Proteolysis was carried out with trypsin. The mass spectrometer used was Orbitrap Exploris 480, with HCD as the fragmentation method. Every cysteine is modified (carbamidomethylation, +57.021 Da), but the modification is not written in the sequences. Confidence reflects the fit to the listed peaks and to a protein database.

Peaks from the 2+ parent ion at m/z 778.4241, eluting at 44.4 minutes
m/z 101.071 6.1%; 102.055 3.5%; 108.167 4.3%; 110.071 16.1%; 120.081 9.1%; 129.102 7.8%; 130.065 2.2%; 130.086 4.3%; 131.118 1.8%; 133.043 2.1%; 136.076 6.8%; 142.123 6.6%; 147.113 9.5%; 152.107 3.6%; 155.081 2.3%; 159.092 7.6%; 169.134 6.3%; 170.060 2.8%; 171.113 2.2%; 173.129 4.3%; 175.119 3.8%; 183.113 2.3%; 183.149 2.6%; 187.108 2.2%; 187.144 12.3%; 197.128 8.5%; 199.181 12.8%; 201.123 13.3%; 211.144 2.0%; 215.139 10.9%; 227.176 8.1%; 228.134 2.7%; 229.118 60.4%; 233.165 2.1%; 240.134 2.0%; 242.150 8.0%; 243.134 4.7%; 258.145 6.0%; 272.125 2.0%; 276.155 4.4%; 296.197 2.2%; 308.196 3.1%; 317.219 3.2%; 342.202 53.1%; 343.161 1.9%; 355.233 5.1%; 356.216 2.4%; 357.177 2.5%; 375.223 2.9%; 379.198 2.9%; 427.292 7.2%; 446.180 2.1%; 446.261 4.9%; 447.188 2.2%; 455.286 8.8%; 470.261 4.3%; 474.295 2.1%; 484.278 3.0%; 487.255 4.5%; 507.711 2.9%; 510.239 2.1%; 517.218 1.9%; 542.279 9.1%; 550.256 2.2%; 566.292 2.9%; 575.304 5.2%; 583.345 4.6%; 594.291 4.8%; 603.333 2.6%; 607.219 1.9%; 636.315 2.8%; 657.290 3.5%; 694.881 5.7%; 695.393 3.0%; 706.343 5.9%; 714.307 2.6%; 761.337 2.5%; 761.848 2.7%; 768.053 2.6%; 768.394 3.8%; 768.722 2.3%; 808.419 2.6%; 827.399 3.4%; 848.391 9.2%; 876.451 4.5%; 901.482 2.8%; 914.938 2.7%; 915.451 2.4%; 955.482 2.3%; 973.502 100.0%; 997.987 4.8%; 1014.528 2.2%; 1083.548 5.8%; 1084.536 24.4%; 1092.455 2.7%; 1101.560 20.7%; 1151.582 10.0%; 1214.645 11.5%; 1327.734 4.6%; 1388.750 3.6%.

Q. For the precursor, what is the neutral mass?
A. 1554.834 Da, where the mass equals 2 times (m/z − 1.00728).

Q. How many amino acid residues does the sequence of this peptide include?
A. The peptide is 14 residues long.

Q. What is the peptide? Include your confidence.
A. VELIQPVAMEEGLK (almost certain, 99%)

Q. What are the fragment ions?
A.
147.113 y1
317.219 y3
446.261 y4
575.304 y5
706.343 y6
876.451 y8
973.502 y9
487.255 y9(2+)
1101.560 y10
1214.645 y11
1327.734 y12
229.118 b2
342.202 b3
455.286 b4
583.345 b5
129.102 y1-H2O
130.086 y1-NH3
1083.548 y10-H2O
1084.536 y10-NH3
542.279 y10-H2O(2+)
201.123 a2
427.292 a4
169.134 int. PV-CO
171.113 int. VA
197.128 int. PV
199.181 int. LI-CO
215.139 int. EL-CO
227.176 int. LI
242.150 int. IQ
243.134 int. EL
355.233 int. LIQ
356.216 int. ELI
484.278 int. ELIQ
657.290 int. PVAMEE
101.071 immonium Q
102.055 immonium E

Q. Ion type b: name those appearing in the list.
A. b2, b3, b4 and b5.